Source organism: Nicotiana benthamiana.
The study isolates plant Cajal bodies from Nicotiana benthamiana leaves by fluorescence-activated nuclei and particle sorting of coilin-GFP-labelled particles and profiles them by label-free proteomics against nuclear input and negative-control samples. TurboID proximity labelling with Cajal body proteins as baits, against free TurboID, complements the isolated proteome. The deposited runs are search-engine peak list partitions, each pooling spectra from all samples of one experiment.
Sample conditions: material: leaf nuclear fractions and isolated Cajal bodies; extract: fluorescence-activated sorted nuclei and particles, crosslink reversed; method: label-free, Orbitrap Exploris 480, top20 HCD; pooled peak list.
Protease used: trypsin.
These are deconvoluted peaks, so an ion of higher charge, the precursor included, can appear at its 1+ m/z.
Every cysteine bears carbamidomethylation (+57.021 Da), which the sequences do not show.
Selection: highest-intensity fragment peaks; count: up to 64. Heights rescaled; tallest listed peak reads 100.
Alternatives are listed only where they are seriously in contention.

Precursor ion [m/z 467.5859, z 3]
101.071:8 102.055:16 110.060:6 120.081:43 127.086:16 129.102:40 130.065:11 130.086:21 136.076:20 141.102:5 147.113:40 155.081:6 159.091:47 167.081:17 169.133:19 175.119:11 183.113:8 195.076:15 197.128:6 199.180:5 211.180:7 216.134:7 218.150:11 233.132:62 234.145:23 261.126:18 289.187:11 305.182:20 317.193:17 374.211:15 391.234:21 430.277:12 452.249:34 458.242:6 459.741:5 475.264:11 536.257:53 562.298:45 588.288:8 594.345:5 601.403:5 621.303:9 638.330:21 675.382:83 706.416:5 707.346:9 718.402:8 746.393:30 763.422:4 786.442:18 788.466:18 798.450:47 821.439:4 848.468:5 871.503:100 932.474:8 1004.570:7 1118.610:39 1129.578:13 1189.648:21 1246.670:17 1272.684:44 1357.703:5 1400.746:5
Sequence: [Delta:H(2)C(2)]-QGANRPLWFASK
Chance of being right: 0.65
Peak identities:
101.071 8 immonium Q
102.055 16 n/a
110.060 6 n/a
120.081 43 immonium F
127.086 16 a1
129.102 40 y1-H2O
130.065 11 n/a
130.086 21 y1-NH3
136.076 20 n/a
141.102 5 n/a
147.113 40 y1
155.081 6 b1
159.091 47 immonium W
167.081 17 n/a
169.133 19 n/a
175.119 11 n/a
183.113 8 n/a
195.076 15 b2-NH3
197.128 6 n/a
199.180 5 n/a
211.180 7 n/a
216.134 7 y2-H2O
218.150 11 n/a
233.132 62 n/a
234.145 23 y2
261.126 18 n/a
289.187 11 n/a
305.182 20 y3
317.193 17 n/a
374.211 15 n/a
391.234 21 n/a
430.277 12 n/a
452.249 34 y4
458.242 6 n/a
459.741 5 n/a
475.264 11 n/a
536.257 53 b5-NH3
562.298 45 n/a
588.288 8 n/a
594.345 5 n/a
601.403 5 n/a
621.303 9 y5-NH3
638.330 21 y5
675.382 83 n/a
706.416 5 n/a
707.346 9 n/a
718.402 8 n/a
746.393 30 b7-NH3
763.422 4 b7
786.442 18 n/a
788.466 18 n/a
798.450 47 n/a
821.439 4 n/a
848.468 5 y7
871.503 100 n/a
932.474 8 b8-NH3
1004.570 7 y8
1118.610 39 y9
1129.578 13 n/a
1189.648 21 y10
1246.670 17 y11
1272.684 44 n/a
1357.703 5 n/a
1400.746 5 parent